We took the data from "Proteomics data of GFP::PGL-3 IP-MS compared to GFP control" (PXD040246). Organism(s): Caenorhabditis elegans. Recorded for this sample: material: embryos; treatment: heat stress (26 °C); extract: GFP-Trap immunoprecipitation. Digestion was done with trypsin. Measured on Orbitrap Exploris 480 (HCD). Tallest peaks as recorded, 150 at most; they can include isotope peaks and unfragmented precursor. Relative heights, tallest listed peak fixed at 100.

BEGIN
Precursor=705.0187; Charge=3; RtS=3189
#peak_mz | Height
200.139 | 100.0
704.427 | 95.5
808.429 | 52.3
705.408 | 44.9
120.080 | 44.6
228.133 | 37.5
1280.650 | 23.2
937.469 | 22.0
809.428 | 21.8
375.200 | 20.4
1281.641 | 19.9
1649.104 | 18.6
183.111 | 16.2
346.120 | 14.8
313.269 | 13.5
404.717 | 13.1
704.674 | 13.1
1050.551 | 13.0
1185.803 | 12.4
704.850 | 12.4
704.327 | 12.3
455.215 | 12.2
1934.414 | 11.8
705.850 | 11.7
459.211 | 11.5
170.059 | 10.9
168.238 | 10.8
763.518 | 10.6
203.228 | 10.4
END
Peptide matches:
#1 NLFSEEITELEPHDAQLK, highly likely
Modifications: none
Monoisotopic mass: 2112.0375 Da
Backbone bonds with an ion: 6 of 17
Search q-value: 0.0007
From protein: Uncharacterized protein F21D5.5 (F21D5.5, Q19683)
Protein positions: 229-246
Organism: Caenorhabditis elegans
Neutral mass: 2112.034 Da
Marked peaks:
imm(F) 120.080
a2 200.139
b2 228.133
int SEE 346.120
b3 375.200
y7 2+ 404.717
y7 808.429
y7 isotope 809.428
y8 937.469
y9 1050.551
y11 1280.650